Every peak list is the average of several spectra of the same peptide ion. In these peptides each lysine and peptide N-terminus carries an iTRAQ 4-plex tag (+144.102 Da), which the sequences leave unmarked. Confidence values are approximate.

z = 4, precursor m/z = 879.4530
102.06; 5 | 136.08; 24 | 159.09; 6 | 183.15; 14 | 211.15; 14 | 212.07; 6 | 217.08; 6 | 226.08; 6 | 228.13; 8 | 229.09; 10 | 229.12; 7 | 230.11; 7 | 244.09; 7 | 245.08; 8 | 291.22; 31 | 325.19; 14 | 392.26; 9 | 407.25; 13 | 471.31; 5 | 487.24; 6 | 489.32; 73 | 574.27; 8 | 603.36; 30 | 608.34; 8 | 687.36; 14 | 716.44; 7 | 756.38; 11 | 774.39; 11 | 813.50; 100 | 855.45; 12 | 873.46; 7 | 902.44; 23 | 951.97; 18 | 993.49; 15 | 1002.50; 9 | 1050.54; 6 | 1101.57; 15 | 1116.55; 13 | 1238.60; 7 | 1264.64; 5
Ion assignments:
102.06 → immonium E
136.08 → immonium Y
183.15 → int(IP-28)
211.15 → int(IP)
217.08 → int(DE-28)
226.08 → int(EN-18)
228.13 → int(NI)
229.09 → int(NN)
229.12 → int(LD)
244.09 → int(EN)
245.08 → int(DE)
291.22 → y1
325.19 → int(NIP)
392.26 → y2
407.25 → y6^2
471.31 → y3-18
487.24 → b3
489.32 → y3
574.27 → b4
603.36 → y4
687.36 → b5
716.44 → y5
756.38 → b6-18
774.39 → b6
813.50 → y6
855.45 → b7-18
873.46 → b7
902.44 → b15^2
951.97 → b16^2
993.49 → b17-18^2
1002.50 → b17^2
1101.57 → b9
1116.55 → b19^2
1264.64 → b10
Top hit: NNNSISVLDYTVSHDVTLDENNIPLNPTK
Certainty: confident, 99%
PTMs: only the fixed ones | Elemental formula: C146[13C]6H244N40[15N]2O53 | Calculated mass: 3513.7831 Da | Explained intensity: 93% | Residues the ladder does not order: N1-N3, L8-D9, T11-D15, L18-D19, E20-I23

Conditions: Sample from Plasmodium falciparum. Fragmentation type: HCD.